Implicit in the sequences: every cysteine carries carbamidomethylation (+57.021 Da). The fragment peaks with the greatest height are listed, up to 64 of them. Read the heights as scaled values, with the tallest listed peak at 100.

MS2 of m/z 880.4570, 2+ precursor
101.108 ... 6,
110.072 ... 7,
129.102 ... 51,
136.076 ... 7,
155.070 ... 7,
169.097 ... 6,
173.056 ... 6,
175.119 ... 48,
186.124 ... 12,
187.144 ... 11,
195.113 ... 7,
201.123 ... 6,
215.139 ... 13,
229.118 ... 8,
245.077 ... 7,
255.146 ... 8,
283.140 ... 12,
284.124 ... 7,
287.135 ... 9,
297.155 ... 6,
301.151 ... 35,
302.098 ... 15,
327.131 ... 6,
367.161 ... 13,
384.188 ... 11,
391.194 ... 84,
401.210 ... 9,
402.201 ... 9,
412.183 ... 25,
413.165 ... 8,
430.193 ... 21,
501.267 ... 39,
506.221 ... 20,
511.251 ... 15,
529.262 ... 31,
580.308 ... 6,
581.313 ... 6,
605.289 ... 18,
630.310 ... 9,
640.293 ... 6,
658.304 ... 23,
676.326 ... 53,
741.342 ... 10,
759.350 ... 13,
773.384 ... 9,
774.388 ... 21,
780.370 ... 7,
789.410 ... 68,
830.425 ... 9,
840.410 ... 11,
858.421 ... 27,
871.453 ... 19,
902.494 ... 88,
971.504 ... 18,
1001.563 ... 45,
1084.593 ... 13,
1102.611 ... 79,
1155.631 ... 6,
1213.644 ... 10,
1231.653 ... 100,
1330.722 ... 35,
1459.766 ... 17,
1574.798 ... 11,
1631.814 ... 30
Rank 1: KGDEVETVILAVDSER [99%]
Modified residues: none; Molecular formula: C74H126N20O29; Error: -0.3 ppm; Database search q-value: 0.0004; Precursor neutral mass: 1758.899 Da; Residues whose order the peaks leave open: S14-E15
Assigned peaks:
101.108,a1
169.097,b2-NH3
173.056,int. GD
175.119,y1
186.124,b2
201.123,int. TV
229.118,int. EV
245.077,int. DE
283.140,b3-H2O
284.124,b3-NH3
287.135,y2-NH3
301.151,b3
302.098,int. GDE
391.194,y3
402.201,a4
412.183,b4-H2O
413.165,b4-NH3
430.193,b4
501.267,a5
506.221,y4
511.251,b5-H2O
529.262,b5
605.289,y5
630.310,a6
640.293,b6-H2O
658.304,b6
676.326,y6
741.342,b7-H2O
759.350,b7
789.410,y7
830.425,a8
840.410,b8-H2O
858.421,b8
871.453,precursor-H2O++
902.494,y8
971.504,b9
1001.563,y9
1084.593,b10
1102.611,y10
1155.631,b11
1213.644,y11-H2O
1231.653,y11
1330.722,y12
1459.766,y13
1574.798,y14
1631.814,y15

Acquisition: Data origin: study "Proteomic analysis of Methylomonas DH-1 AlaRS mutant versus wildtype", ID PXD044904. The specimen is from Methylomonas sp. Protease used: trypsin. Data were collected with HCD fragmentation on Q Exactive Plus.